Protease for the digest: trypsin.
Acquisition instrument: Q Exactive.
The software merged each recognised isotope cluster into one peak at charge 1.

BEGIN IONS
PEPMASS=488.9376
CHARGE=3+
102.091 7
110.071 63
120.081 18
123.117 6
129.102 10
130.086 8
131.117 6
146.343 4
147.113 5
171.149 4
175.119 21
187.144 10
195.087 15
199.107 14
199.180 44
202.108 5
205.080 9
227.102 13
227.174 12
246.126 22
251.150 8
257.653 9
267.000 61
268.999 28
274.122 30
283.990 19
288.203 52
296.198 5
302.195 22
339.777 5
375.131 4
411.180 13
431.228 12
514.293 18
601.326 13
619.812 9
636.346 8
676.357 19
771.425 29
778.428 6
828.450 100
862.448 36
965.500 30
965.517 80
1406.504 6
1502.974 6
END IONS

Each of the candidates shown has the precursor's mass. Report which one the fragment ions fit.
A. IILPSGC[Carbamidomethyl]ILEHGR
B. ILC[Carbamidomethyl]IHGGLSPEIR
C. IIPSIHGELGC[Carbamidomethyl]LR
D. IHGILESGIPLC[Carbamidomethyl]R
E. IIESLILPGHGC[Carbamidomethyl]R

B, that is, ILC[Carbamidomethyl]IHGGLSPEIR.

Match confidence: 0.99
Peak annotations: 110.071 = imm H; 175.119 = y1; 195.087 = HG internal; 199.107 = PE-CO internal; 199.180 = a2; 227.102 = PE internal; 227.174 = b2; 246.126 = LC[Carbamidomethyl]-CO internal; 251.150 = IH internal; 257.653 = y4²⁺; 274.122 = LC[Carbamidomethyl] internal; 288.203 = y2; 411.180 = C[Carbamidomethyl]IH internal; 514.293 = y4; 601.326 = y5; 619.812 = y11²⁺; 676.357 = y12²⁺; 771.425 = y7; 828.450 = y8; 965.517 = y9